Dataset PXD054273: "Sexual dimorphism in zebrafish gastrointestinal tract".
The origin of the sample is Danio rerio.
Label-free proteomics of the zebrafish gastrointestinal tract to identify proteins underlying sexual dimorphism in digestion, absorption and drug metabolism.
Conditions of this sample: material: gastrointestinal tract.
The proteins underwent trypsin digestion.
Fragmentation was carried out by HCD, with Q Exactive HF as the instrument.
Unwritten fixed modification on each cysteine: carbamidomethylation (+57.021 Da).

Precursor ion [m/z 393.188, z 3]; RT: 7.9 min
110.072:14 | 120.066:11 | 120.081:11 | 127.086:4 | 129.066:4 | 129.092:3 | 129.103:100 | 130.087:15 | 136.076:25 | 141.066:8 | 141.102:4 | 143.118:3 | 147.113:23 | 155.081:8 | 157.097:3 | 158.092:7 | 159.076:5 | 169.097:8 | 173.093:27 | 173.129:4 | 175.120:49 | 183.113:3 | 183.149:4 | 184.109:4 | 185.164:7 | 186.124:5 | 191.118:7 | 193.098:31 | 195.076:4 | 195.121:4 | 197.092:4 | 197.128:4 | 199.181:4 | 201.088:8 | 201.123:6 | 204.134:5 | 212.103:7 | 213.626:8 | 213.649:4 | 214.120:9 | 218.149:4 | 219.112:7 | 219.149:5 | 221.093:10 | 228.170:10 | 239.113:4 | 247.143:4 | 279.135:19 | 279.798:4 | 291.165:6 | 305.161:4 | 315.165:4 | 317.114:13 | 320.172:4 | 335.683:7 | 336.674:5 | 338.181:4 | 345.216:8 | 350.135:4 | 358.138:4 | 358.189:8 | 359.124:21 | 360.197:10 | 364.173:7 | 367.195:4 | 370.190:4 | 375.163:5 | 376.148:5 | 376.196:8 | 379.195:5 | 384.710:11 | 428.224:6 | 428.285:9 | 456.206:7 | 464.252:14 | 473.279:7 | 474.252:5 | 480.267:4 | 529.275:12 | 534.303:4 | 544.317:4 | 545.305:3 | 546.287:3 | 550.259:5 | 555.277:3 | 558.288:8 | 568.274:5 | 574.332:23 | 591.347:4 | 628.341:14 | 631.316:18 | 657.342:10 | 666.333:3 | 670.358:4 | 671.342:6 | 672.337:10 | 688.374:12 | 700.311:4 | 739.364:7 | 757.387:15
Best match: AEGYEVTHSGK (confidence 0.99)
Mods: none
Calculated mass: 1176.5411 Da
Backbone bonds with an ion: 8 of 10
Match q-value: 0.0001
Protein: Serine/threonine-protein phosphatase (ppp5c, F6NMN3)
Species: Danio rerio
Precursor neutral mass: 1176.542 Da
Stretches of unproven order: A1-E2, G3-Y4
Marked peaks: H immonium at 110.072, y1-H2O at 129.103, y1-NH3 at 130.087, Y immonium at 136.076, y1 at 147.113, a2 at 173.093, y2-H2O at 186.124, b2 at 201.088, y2 at 204.134, y3 at 291.165, int VTH-H2O at 320.172, int VTH at 338.181, int EGY at 350.135, y7-H2O++ at 370.190, y7++ at 379.195, y4 at 428.224, y5 at 529.275, y6 at 628.341, y7-H2O at 739.364, y7 at 757.387